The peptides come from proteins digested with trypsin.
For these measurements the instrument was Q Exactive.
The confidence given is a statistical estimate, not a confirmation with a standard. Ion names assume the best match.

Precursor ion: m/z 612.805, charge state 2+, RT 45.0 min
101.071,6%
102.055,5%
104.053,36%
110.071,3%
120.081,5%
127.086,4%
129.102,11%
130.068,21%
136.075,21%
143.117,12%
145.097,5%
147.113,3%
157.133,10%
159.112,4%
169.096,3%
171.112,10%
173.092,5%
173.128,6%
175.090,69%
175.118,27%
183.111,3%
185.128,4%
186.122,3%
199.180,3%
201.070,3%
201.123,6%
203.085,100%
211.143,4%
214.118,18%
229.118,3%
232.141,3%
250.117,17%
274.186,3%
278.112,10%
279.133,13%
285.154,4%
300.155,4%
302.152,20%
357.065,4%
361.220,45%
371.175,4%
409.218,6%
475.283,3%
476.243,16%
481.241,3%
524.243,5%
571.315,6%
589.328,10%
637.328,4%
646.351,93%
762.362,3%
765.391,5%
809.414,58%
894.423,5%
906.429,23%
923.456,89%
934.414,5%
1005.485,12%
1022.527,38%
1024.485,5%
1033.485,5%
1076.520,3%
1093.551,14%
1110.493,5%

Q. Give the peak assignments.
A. b2 at 203.09, y6 at 646.35, y8 at 923.46, a2 at 175.09, y7 at 809.41, y3 at 361.22, y9 at 1022.53, imm. M at 104.05, y1 at 175.12, y8-NH3 at 906.43, imm. Y at 136.08, b3 at 302.15, internal-VN at 214.12, internal-NY-CO at 250.12, y4 at 476.24, y10 at 1093.55, y9-NH3 at 1005.49, internal-AV-CO at 143.12, internal-AV at 171.11, internal-NY at 278.11, y5 at 589.33, y5-H2O at 571.32, internal-LD-CO at 201.12, internal-AVN at 285.15, y10-NH3 at 1076.52, internal-VN-CO at 186.12, y2 at 274.19, internal-LD at 229.12

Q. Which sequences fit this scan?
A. MAVNYGLDSVR
ID confidence: confident, 99%